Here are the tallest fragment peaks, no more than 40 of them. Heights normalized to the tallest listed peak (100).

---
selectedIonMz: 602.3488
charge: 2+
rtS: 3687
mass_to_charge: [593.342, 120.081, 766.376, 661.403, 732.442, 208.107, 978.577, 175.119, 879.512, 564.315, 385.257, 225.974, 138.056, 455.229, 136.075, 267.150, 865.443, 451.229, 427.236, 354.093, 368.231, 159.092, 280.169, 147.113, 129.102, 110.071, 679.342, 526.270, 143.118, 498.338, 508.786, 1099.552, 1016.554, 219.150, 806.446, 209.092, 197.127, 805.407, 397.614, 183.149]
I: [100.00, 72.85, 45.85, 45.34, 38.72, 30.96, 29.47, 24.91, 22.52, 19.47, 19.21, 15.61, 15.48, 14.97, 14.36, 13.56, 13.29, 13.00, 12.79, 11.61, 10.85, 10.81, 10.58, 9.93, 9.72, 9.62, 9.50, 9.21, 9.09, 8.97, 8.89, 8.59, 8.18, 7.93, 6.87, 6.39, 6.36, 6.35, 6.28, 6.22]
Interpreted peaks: y1 175.119, y3 385.257, y4 498.338, y5 661.403, y6 732.442, y7 879.512, y8 978.577, y3-17 368.231, b2-18 208.107, b2-17 209.092, b4-17 455.229, b5-17 526.270, precursor-18^2+ 593.342, int. PV 197.127, imm. F 120.081, imm. Y 136.075
Sequences that fit:
  QPVFAYLPLR, 0.99
Chemical formula: C59H90N14O13
Monoisotopic mass: 1202.6812 Da
Mass error: +1.6 ppm
Share of listed intensity explained: 61%
Backbone bonds with an ion: 7 of 9
Source protein: HTH OST-type domain-containing protein (SMAX5B_020075, A0A2U9CKY7)

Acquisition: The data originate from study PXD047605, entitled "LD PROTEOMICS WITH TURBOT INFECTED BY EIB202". The sample derives from Scophthalmus maximus. Proteins were proteolysed with trypsin. MS/MS on Q Exactive HF, fragmentation by HCD.